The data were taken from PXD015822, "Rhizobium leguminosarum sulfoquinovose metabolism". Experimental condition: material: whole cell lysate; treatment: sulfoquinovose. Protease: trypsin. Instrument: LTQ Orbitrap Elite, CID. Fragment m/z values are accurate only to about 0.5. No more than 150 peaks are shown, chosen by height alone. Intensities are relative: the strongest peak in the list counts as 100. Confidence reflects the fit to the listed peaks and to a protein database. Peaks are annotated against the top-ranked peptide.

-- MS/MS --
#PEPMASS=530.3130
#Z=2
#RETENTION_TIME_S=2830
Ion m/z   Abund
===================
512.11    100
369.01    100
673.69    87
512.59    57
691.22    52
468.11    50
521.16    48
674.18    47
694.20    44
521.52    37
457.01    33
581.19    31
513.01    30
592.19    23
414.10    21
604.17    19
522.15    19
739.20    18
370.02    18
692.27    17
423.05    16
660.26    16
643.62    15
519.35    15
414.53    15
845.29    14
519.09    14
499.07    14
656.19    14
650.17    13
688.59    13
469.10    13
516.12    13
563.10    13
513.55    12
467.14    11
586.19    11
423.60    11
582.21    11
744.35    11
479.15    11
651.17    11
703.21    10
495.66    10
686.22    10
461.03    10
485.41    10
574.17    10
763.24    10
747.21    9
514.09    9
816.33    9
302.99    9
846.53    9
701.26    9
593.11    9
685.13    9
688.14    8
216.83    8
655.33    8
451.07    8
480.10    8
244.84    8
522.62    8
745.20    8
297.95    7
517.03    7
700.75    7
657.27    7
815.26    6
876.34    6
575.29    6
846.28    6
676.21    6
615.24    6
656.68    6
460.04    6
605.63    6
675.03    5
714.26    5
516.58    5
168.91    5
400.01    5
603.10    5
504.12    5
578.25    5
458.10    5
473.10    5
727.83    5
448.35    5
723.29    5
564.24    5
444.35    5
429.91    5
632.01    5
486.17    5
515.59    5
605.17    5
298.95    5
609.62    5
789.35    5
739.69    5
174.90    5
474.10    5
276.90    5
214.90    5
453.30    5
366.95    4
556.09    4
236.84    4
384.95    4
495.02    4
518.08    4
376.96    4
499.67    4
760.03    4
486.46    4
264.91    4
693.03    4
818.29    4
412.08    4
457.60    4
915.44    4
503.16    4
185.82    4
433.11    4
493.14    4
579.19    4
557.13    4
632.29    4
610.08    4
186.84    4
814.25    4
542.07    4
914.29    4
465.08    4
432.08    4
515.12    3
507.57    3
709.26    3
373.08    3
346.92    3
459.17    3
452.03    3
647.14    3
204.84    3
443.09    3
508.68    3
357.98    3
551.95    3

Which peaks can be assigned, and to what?
174.90,y1 +R
369.01,y3 +PP
468.11,y4 +V
581.19,y5 +I
744.35,y6 +Y
845.29,y7 +T
423.05,y7(2+)
214.90,b2 +LT
479.15,b4 +TY
592.19,b5 +I
691.22,b6 +V
461.03,b4-H2O
574.17,b5-H2O
451.07,y4-NH3 or a4
521.16,precursor-H2O(2+)
370.02,y3 iso1
469.10,y4 iso1
582.21,y5 iso1
593.11,b5 iso1
692.27,b6 iso1
846.28,y7 iso1

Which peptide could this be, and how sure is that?
1. LTTYIVPPR (98%)

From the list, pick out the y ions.
y1, y3, y4, y5, y6 and y7.

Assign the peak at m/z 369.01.
m/z 369.01: y3, the last 3 residues (PPR), charge 1+.